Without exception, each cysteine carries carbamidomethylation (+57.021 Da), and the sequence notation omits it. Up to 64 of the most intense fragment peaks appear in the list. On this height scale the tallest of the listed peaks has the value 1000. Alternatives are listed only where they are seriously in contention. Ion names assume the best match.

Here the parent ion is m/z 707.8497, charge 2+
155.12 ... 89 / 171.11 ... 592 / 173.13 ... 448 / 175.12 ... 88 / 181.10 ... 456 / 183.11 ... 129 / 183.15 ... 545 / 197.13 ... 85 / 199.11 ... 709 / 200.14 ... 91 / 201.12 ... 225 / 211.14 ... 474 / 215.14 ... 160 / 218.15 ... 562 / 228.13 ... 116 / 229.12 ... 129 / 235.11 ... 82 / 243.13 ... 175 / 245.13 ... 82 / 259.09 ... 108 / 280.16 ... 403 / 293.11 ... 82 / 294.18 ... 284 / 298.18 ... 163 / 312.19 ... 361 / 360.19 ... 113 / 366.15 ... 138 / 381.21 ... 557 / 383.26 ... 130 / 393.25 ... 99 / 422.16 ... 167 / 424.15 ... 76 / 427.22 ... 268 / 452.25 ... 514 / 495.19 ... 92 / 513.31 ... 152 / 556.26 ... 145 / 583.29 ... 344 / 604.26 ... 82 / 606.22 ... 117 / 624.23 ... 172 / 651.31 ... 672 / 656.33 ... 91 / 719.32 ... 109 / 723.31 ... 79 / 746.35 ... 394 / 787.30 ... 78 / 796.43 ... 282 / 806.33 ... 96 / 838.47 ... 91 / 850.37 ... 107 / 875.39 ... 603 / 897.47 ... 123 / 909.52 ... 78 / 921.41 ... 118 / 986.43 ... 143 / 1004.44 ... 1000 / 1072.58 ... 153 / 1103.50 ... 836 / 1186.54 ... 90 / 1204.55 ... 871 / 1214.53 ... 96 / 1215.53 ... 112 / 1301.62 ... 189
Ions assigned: y2 +AK (218.15); y3 +Y (381.21); y4 +A (452.25); y5 +M (583.29); y6 +Y (746.35); y7 +E (875.39); y8 +E (1004.44); y9 +V (1103.50); y10 +T (1204.55); y11 +P (1301.62); y11++ (651.31); b2 +LP (211.14); b3 +T (312.19); y2-H2O (200.14); y2-NH3 (201.12); y8-H2O (986.43); y10-H2O (1186.54); b3-H2O (294.18); b4-H2O (393.25); a2 (183.15); internal PT-CO (171.11); internal PT-H2O (181.10); internal PT (199.11); internal VE (229.12); internal AY (235.11); internal EE (259.09); internal PTV-H2O (280.16); internal EY (293.11); internal PTV (298.18); internal YMA (366.15); internal EEY (422.16); internal EYM (424.15); internal PTVE (427.22); internal EYMA (495.19); internal PTVEE (556.26); internal PTVEEY (719.32)
Candidates, best first:
  LPTVEEYMAYAK, 99%
Monoisotopic mass: 1413.6850 Da; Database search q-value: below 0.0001; From protein: Aconitate hydratase B (acnB, Q9I2V5); Residues: 823-834; Species: Pseudomonas aeruginosa; Measured neutral mass: 1413.685 Da

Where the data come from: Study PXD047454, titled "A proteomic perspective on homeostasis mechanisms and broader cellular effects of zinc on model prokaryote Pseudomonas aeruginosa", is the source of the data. The sample was prepared from Pseudomonas aeruginosa PAO1. Proteomic study of how zinc availability affects Pseudomonas aeruginosa, comparing cultures grown in M9 minimal medium with or without 14.2 µM added Zn2+. Strain MPAO1 and a cntM knockout unable to make the zinc-complexing metabolite pseudopaline were used, with biological triplicates analysed by both DDA and DIA. Experimental condition: material: cells; medium: M9 minimal medium; time: 16 h (mid-log phase). Digestion was done with trypsin. The mass spectrometer used for acquisition was Q Exactive.